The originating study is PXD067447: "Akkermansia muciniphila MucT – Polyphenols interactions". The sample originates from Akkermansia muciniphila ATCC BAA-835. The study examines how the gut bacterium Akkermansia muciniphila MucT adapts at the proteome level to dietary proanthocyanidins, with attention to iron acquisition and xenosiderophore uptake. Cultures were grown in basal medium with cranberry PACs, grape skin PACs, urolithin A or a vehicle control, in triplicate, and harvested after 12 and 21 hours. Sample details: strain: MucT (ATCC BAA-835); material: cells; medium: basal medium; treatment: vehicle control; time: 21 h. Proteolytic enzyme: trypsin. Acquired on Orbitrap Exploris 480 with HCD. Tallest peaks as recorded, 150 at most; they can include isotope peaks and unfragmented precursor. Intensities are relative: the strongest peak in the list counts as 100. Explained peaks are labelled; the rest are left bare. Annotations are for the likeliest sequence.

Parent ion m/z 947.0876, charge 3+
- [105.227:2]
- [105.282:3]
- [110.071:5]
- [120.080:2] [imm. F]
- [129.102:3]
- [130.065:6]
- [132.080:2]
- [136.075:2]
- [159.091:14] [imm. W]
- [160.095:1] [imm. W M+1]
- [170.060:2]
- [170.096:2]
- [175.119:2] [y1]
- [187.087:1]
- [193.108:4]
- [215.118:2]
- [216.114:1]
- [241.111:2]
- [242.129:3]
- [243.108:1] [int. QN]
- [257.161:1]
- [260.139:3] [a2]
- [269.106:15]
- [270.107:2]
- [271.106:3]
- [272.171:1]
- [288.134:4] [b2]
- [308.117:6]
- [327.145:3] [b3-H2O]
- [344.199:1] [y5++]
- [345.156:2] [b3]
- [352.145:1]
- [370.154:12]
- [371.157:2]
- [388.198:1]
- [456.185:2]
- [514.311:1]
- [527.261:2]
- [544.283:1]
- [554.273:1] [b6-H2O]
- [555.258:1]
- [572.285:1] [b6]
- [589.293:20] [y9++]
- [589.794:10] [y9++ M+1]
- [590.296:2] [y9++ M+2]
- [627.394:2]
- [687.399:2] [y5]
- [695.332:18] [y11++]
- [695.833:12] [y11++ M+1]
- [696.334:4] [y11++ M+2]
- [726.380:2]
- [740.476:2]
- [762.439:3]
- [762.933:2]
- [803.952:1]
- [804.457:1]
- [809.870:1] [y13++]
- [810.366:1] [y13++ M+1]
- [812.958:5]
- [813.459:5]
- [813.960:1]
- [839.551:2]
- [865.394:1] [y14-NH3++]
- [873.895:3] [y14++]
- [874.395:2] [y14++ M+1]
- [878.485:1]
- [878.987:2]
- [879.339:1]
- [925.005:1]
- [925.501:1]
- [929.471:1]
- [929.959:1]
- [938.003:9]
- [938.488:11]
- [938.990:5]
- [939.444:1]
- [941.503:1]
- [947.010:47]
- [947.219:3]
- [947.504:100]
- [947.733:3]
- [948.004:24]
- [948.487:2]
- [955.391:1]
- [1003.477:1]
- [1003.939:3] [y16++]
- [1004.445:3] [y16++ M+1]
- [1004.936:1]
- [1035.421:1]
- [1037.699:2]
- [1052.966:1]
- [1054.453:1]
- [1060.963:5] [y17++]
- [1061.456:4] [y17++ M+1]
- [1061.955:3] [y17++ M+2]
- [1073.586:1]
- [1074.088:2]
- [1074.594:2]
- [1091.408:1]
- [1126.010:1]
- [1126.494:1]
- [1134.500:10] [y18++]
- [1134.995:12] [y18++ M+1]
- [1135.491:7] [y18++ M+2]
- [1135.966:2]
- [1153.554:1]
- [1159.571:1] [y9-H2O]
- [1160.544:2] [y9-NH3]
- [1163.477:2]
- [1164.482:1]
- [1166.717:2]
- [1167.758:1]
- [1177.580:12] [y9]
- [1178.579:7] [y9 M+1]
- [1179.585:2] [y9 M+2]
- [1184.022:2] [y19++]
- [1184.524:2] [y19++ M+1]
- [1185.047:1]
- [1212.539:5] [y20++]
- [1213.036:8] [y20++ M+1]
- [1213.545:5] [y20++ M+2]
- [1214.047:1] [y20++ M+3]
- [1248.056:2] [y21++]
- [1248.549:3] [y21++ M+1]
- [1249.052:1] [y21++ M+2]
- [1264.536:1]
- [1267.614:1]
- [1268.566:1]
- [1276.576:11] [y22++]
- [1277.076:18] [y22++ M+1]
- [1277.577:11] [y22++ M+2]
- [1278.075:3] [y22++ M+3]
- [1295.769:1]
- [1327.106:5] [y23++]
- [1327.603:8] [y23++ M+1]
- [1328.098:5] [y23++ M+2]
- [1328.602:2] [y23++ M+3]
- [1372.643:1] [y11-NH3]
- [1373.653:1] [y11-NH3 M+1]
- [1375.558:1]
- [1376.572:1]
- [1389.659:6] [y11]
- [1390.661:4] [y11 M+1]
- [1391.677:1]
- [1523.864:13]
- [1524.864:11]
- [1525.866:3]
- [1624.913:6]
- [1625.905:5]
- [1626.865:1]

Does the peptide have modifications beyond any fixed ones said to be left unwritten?
No, none.

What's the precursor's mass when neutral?
First m/z − 1.00728, then × 3: 2838.241 Da.

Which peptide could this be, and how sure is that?
  WTGAGVFNMEQNDPDPFMDELNRR (confident, 99%)
Looks chimeric with: HMTPMEEVVVLLNKPR (2+, m/z 947.01): b2 269.11, y2 272.17, b3 370.15, y4 514.31, y5 627.39, y6 740.48, y7 839.55, y11 1295.77, y13 1523.86, y14 1624.91